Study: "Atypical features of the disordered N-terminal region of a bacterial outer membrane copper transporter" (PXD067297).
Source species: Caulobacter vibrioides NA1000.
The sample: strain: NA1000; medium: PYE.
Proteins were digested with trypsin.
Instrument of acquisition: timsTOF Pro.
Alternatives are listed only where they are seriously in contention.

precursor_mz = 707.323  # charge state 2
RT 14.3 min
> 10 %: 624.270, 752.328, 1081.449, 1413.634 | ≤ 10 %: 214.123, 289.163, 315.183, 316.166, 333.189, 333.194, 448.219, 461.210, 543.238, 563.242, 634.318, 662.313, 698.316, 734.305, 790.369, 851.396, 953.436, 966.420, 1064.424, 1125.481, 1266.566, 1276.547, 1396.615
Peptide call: FK(cam)DDVQYGDNR (highly likely)
Modified residues: carbamidomethylation on K2
Chemical formula: C60H88N18O22
Explained intensity: 94%
Cleavages seen: 8 of 10
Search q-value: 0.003
Taxon: Caulobacter vibrioides
Identified fragments: 289.163 (y2), 315.183 (b2-H2O), 316.166 (b2-NH3), 333.194 (b2), 448.219 (b3), 461.210 (y4), 563.242 (b4), 624.270 (y5), 634.318 (a5), 662.313 (b5), 698.316 (parent-H2O^2+), 752.328 (y6), 790.369 (b6), 851.396 (y7), 953.436 (b7), 966.420 (y8), 1064.424 (y9-NH3), 1081.449 (y9), 1125.481 (b9), 1266.566 (y10), 1413.634 (parent)